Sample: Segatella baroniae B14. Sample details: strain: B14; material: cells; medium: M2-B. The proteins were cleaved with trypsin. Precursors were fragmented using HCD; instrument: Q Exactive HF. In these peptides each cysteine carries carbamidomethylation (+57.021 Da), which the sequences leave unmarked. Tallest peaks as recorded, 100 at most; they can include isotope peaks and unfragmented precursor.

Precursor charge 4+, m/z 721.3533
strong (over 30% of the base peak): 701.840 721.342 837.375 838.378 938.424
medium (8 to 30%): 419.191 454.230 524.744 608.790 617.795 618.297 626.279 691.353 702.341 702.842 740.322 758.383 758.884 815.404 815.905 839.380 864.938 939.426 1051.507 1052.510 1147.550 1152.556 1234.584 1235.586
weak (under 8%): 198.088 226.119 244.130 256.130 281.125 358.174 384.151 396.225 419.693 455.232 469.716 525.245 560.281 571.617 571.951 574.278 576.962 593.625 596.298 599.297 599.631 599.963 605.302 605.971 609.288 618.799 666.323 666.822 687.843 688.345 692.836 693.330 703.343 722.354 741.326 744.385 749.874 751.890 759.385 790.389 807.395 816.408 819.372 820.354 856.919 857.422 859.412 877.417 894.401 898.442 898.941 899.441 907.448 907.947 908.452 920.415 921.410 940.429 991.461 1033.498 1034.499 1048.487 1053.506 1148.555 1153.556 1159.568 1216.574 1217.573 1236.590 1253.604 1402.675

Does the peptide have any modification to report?
No, there is none to report.

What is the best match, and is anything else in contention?
* DKNPVHQNDVSPALNTTLTPNGDGSYK [0.99]

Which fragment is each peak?
226.119 (b2-H2O+) | 244.130 (b2+) | 256.130 (int. SPA) | 358.174 (b3+) | 384.151 (int. PNGD) | 396.225 (int. PALN) | 419.191 (y8++) | 419.693 (y8++ iso1) | 454.230 (y4+) | 455.232 (y4+ iso1) | 469.716 (y9++) | 524.744 (b9++) | 525.245 (b9++ iso1) | 574.278 (b10++) | 608.790 (b11-H2O++) | 609.288 (b11-H2O++ iso1) | 617.795 (b11++) | 618.297 (b11++ iso1) | 618.799 (b11++ iso2) | 626.279 (y6+) | 666.323 (b12++) | 666.822 (b12++ iso1) | 691.353 (b6+) | 692.836 (b13-H2O++) | 693.330 (b13-NH3++) | 701.840 (b13++) | 702.341 (b13++ iso1) | 702.842 (b13++ iso2) | 703.343 (b13++ iso3) | 740.322 (y7+) | 741.326 (y7+ iso1) | 749.874 (b14-NH3++) | 758.383 (b14++) | 758.884 (b14++ iso1) | 759.385 (b14++ iso2) | 815.404 (b15++) | 815.905 (b15++ iso1) | 816.408 (b15++ iso2) | 819.372 (y8-H2O+) | 820.354 (y8-NH3+) | 837.375 (y8+) | 838.378 (y8+ iso1) | 839.380 (y8+ iso2) | 856.919 (b16-H2O++) | 857.422 (b16-H2O++ iso1) | 907.448 (b17-H2O++) | 907.947 (b17-H2O++ iso1) | 908.452 (b17-H2O++ iso2) | 920.415 (y9-H2O+) | 938.424 (y9+) | 939.426 (y9+ iso1) | 940.429 (y9+ iso2) | 1033.498 (y10-H2O+) | 1034.499 (y10-H2O+ iso1) | 1048.487 (b9+) | 1051.507 (y10+) | 1052.510 (y10+ iso1) | 1053.506 (y10+ iso2) | 1147.550 (b10+) | 1148.555 (b10+ iso1) | 1152.556 (y11+) | 1153.556 (y11+ iso1) | 1216.574 (b11-H2O+) | 1217.573 (b11-H2O+ iso1) | 1234.584 (b11+) | 1235.586 (b11+ iso1) | 1236.590 (b11+ iso2) | 1253.604 (y12+) | 1402.675 (b13+)

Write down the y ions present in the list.
y4, y6, y7, y8, y9, y10, y11 and y12.

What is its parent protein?
Lipocalin-like domain-containing protein (PBR_1094, D8E005), residues 33 to 59.

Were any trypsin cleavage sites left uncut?
Uncut after K2; total 1.

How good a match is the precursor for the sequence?
The mass error is 0.0 ppm, as the calculated m/z is 721.3533.